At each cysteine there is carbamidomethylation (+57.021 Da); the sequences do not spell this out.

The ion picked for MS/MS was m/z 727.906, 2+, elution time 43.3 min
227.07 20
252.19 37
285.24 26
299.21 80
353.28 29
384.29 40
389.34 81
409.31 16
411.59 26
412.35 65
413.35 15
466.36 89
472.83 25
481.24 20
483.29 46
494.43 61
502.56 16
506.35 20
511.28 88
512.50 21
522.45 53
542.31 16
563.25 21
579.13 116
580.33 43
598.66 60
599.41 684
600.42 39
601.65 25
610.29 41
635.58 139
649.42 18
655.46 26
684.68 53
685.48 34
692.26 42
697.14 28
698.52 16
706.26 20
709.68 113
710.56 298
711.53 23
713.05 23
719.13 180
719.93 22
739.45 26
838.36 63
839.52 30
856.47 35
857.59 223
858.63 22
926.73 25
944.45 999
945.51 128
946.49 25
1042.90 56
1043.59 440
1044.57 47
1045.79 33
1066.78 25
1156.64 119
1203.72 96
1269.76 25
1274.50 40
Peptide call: GQLLVSEEPLHAR(+6)
Confidence in the match: confident
Modifications: a heavy SILAC label on R13; Formula: C57[13C]6H105N19O20; Matched intensity: 72%; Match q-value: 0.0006; Source protein: Chondroitin sulfate proteoglycan 4 (Cspg4, Q8VHY0); Location: 1763-1775; Organism: Mus musculus; Order taken from the database: G1-Q2, P9-L10, A12-R13
Peaks accounted for: 252.19 (y(2)), 299.21 (b(3)), 384.29 (a(4)), 389.34 (y(3)), 412.35 (b(4)), 413.35 (b(4)+i), 472.83 (y(8)^2), 483.29 (a(5)), 494.43 (b(5)-NH3), 511.28 (b(5)), 522.45 (y(9)^2), 579.13 (y(10)^2), 599.41 (y(5)), 600.42 (y(5)+i), 635.58 (y(11)^2), 719.13 (parent-H2O^2), 856.47 (b(8)), 857.59 (y(7)), 858.63 (y(7)+i), 944.45 (y(8)), 945.51 (y(8)+i), 1043.59 (y(9)), 1044.57 (y(9)+i), 1156.64 (y(10)), 1203.72 (b(11)), 1269.76 (y(11))

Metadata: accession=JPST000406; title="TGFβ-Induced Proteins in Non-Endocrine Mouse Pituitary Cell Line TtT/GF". The sample was taken from Mus musculus. The study asks which proteins are induced by TGFβ in the mouse pituitary cell line TtT/GF, which has folliculostellate and pericyte-like properties. SILAC was used: vehicle-treated cells in light medium were mixed with heavy-labelled cells treated with TGFβ or with the TGFβ receptor I inhibitor SB431542, in three experiments, with fractionated samples measured twice. Sample conditions: strain: TtT/GF; material: cultured cells; silac mix: vehicle (light) and SB431542 TGFβ receptor I inhibitor (heavy); fraction: fraction 10. Protein digestion was performed with trypsin. Which instrument? LTQ Orbitrap. MS2 resolution: low (0.5 m/z tolerance).